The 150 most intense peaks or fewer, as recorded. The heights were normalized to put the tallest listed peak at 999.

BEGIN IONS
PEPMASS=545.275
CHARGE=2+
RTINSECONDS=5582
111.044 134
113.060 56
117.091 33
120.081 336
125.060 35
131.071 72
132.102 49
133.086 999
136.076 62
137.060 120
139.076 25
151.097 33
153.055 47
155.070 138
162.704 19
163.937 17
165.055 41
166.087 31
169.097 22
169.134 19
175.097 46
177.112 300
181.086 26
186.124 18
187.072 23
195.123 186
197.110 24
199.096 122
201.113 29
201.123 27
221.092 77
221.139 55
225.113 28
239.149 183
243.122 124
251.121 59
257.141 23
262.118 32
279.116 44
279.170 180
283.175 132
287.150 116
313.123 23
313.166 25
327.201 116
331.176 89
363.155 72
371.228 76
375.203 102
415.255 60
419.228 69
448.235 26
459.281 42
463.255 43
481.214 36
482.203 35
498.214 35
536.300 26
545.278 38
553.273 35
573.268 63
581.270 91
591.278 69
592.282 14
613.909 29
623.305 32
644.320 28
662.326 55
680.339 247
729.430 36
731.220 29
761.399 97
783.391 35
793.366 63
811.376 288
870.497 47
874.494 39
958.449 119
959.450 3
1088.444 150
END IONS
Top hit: THDQVVMFI (0.99)
Chemical formula: C49H76N12O14S
Calculated mass: 1088.5325 Da
Share of listed intensity explained: 25%
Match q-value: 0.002
Source protein: Tyrosine-protein phosphatase non-receptor type 3 (PTPN3, P26045)
Protein's organism: Homo sapiens
Neutral mass: 1088.535 Da
Order taken from the database: T1-Q4
Assignments:
- Imm-F, 120.081
- b7, 811.376
- b6, 680.339
- y2, 279.170
- b8, 958.449
- QVV internal, 327.201
- b5, 581.270
- b7-H2O, 793.366
- b6-H2O, 662.326
- y1, 132.102
- precursor 2+, 545.278
- a5, 553.273
- b4, 482.203
- b8 isotope, 959.450

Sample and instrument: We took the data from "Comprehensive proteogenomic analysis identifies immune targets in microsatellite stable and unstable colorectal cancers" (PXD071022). The sample was obtained from Homo sapiens. Experimental condition: material: primary tumor tissue (colon); clinical group: colorectal adenocarcinoma; extract: HLA class I peptides (W6/32 immunoprecipitation). Keep in mind that nobody digested this sample with a protease before measuring it. Measured on Orbitrap Ascend.